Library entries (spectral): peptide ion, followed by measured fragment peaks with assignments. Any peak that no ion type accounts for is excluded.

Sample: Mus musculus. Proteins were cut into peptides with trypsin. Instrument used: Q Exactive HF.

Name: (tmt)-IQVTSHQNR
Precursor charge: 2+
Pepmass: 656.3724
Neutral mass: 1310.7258
mz, Abund, assignment
101.071, 57, imm(Q)
110.072, 476, imm(H)
112.087, 53, imm(R-NH3)
158.093, 80, y1-NH3
175.119, 261, y1
197.103, 34, SH-CO internal
225.099, 89, SH internal
230.170, 999, whole tag
266.125, 80, HQ internal
272.136, 65, y2-NH3
289.162, 60, y2
315.260, 299, a1
326.146, 33, TSH internal
343.254, 269, b1
353.157, 53, SHQ internal
400.194, 55, y3-NH3
417.220, 75, y3
443.319, 34, a2
454.205, 39, TSHQ internal
471.313, 366, b2
512.294, 80, b7 2+
537.254, 81, y4-NH3
542.387, 53, a3
554.280, 78, y4
569.314, 40, b8 2+
570.382, 145, b3
624.286, 44, y5-NH3
641.314, 96, y5
647.857, 55, precursor-NH3 2+
653.418, 30, b4-H2O
671.430, 178, b4
730.465, 52, a5
740.454, 131, b5-H2O
742.360, 153, y6
758.462, 264, b5
841.430, 96, y7
867.529, 72, a6
877.511, 30, b6-H2O
895.516, 61, b6
951.476, 44, y8-H2O
952.462, 81, y8-NH3
969.489, 256, y8
Probability correct: 0.99

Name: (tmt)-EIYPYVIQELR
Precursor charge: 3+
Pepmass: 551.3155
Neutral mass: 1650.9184
mz, Abund, assignment
101.072, 44, imm(Q)
102.055, 99, imm(E)
112.087, 21, imm(R-NH3)
136.076, 430, imm(Y)
158.093, 136, y1-NH3
175.119, 359, y1
230.170, 331, whole tag
233.129, 130, YP-CO internal
242.150, 72, IQ internal
258.108, 52, QE internal
261.124, 72, YP internal
271.176, 83, y2-NH3
288.203, 282, y2
331.218, 114, a1
359.213, 503, b1
371.194, 54, IQE internal
417.245, 78, y3
444.302, 196, a2
472.297, 789, b2
527.294, 44, y4-H2O
528.278, 72, y4-NH3
545.304, 202, y4
607.367, 190, a3
635.361, 999, b3
658.389, 350, y5
732.412, 66, b4
757.457, 283, y6
867.481, 120, a5
895.475, 155, b5
920.520, 102, y7
1017.570, 47, y8
Probability correct: 0.99